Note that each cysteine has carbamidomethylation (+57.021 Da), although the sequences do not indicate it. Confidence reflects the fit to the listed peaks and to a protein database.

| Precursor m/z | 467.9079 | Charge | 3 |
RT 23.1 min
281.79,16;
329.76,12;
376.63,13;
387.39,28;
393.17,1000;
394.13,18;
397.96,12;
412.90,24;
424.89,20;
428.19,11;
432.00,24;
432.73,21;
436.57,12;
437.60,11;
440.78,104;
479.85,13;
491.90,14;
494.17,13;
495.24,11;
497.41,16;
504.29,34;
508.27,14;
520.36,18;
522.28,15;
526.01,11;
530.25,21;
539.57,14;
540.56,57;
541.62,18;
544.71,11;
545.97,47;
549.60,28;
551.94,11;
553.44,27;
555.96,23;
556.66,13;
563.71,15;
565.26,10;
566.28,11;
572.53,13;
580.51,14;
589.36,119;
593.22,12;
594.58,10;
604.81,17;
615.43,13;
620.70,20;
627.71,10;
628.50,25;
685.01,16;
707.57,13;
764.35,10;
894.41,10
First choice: not identified

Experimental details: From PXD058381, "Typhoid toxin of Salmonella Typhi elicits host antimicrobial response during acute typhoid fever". Material from Homo sapiens was analysed. The digestion used trypsin. Instrument: LTQ Orbitrap Elite; fragmentation: CID. Fragment tolerance: 0.5 m/z.